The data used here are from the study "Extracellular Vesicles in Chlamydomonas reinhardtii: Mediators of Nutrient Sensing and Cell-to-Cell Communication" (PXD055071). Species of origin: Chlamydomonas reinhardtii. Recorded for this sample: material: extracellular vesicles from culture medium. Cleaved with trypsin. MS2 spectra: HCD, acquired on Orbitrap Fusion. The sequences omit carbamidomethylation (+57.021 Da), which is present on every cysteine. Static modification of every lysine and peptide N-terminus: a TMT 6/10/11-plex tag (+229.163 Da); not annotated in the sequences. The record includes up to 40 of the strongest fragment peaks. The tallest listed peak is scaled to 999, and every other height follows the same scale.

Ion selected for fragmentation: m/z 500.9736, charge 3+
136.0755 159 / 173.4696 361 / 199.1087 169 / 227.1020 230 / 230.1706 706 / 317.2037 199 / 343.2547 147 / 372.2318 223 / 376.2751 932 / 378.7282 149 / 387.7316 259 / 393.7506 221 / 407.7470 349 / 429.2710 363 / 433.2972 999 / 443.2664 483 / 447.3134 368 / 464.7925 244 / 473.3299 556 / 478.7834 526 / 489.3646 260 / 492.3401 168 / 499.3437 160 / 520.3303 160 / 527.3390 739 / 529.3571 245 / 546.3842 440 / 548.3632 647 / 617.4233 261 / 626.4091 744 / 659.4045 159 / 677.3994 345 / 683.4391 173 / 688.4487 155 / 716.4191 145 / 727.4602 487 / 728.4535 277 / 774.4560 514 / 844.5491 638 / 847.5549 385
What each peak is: 376.2751: y(1) +K, 447.3134: y(2) +A, 548.3632: y(3) +T, 677.3994: y(4) +E, 774.4560: y(5) +P, 387.7316: y(5)²⁺, 317.2037: b(1) +S, 527.3390: b(3) +PI, 626.4091: b(4) +V, 727.4602: b(5) +T, 378.7282: y(5)-H2O²⁺, 478.7834: y(7)-H2O²⁺, 499.3437: a(3), 199.1087: internal TP, 227.1020: internal PE, 230.1706: cleaved tag
Shortlist:
  SPIVTPETAK, probability 99%
Modifications: only the fixed ones | Monoisotopic mass: 1499.8965 Da | Precursor mass error: +1.7 ppm | Matched intensity: 49% | Bond coverage: 8 of 9 | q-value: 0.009 | Protein: Pyruvate dehydrogenase E1 component subunit alpha (CHLRE_02g099850v5, A0A2K3E272)